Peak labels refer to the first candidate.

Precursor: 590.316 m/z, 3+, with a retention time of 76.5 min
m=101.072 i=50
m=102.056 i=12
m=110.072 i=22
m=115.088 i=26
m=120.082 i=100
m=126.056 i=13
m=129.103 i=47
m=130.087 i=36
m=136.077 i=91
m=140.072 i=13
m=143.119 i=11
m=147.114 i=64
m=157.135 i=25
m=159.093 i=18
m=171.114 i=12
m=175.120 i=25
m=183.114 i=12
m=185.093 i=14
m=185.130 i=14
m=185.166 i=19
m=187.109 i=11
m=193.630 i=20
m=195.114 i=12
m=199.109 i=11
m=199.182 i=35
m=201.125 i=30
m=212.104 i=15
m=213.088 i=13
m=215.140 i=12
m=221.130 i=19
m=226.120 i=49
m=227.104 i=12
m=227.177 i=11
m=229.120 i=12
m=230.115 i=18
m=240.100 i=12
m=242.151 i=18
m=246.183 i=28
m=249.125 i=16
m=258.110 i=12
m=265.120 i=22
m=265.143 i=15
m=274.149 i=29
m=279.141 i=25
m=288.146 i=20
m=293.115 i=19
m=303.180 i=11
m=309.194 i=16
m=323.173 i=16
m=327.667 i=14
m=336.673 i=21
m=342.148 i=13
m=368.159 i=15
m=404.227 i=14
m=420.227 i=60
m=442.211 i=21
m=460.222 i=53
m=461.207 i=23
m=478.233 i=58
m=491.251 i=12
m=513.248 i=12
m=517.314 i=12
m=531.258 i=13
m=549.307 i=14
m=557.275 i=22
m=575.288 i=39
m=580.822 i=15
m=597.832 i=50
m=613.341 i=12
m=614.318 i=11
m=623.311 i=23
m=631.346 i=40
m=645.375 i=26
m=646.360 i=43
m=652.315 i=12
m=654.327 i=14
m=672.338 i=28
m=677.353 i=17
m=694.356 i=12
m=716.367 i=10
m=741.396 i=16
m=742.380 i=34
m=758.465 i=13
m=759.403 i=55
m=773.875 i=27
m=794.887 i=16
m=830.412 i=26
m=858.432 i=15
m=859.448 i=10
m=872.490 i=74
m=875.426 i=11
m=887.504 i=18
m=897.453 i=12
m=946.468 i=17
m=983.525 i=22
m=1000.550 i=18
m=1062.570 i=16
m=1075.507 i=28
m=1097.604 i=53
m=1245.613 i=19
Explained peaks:
- 147.114: y1+ +K
- 246.183: y2+ +V
- 631.346: y5+ +QQQ[Deamidated]
- 759.403: y6+ +Q
- 872.490: y7+ +L
- 1000.550: y8+ +Q
- 1097.604: y9+ +P
- 549.307: y9++
- 597.832: y10++ +P
- 646.360: y11++ +P
- 230.115: b2+ +QT
- 478.233: b4+ +FT
- 575.288: b5+ +P
- 672.338: b6+ +P
- 897.453: b8+ +PQ
- 129.103: y1-H2O+
- 130.087: y1-NH3+
- 614.318: y5-NH3+
- 742.380: y6-NH3+
- 983.525: y8-NH3+
- 212.104: b2-H2O+
- 213.088: b2-NH3+
- 460.222: b4-H2O+
- 461.207: b4-NH3+
- 557.275: b5-H2O+
- 654.327: b6-H2O+
- 101.072: a1+
- 171.114: internal TP-CO
- 195.114: internal PP
- 199.109: internal TP
- 201.125: internal Q[Deamidated]V-CO
- 221.130: internal TF-CO
- 226.120: internal PQ
- 229.120: internal Q[Deamidated]V
- 242.151: internal QL
- 249.125: internal TF
- 258.110: internal QQ[Deamidated]
- 323.173: internal PPQ
- 420.227: internal PPPQ
- 120.082: immonium F
Call: QTFTPPPQLQQQQ[Deamidated]VK
Reliability: about even
Alternative assignments: QTFTPPPQLQQQ[Deamidated]QVK - less likely; QTFTPPPQLQQ[Deamidated]QQVK - less likely
Too few site-determining ions to place the modification firmly.
Protein match: Small proline-rich protein 3 (SPRR3, Q9UBC9); Taxon: Homo sapiens

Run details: The sample was sourced from Homo sapiens. The digest was prepared with trypsin. Peptides were fragmented with HCD.